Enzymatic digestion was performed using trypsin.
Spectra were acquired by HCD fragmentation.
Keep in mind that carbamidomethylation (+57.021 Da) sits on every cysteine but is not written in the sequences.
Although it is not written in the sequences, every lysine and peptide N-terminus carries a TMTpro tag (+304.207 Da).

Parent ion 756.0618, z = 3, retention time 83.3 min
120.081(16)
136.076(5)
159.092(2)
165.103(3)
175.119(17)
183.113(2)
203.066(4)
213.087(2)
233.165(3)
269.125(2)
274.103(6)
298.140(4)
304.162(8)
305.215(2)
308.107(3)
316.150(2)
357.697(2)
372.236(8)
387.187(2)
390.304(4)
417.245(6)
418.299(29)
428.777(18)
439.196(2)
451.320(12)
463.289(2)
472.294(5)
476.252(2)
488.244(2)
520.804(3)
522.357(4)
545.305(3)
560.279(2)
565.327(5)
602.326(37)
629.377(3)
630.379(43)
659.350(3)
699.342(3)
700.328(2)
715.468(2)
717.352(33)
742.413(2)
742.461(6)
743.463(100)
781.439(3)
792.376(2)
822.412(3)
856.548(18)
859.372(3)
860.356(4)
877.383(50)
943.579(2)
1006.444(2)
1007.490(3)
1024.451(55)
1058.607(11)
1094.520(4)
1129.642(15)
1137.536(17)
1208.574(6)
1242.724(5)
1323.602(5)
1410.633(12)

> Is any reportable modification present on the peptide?
Yes. Modification entry: deamidation on N12.

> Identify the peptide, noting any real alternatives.
LPDLISDALFCN[Deamidated]GQIER (99%)

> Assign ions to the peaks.
175.119 y1
304.162 y2
417.245 y3
545.305 y4
602.326 y5
717.352 y6
877.383 y7
439.196 y7++
1024.451 y8
1137.536 y9
1208.574 y10
1323.602 y11
1410.633 y12
418.299 b1
630.379 b3
743.463 b4
856.548 b5
943.579 b6
1058.607 b7
1129.642 b8
1242.724 b9
699.342 y6-H2O
700.328 y6-NH3
859.372 y7-H2O
860.356 y7-NH3
1006.444 y8-H2O
390.304 a1
715.468 a4
203.066 int SD
213.087 int PD
274.103 int SDA
298.140 int ISD-H2O
308.107 int FC
316.150 int ISD
387.187 int ISDA
120.081 imm. F
305.215 cleaved tag

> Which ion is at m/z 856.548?
The signal at m/z 856.548 corresponds to b5, namely the first 5 residues (LPDLI), charge 1+.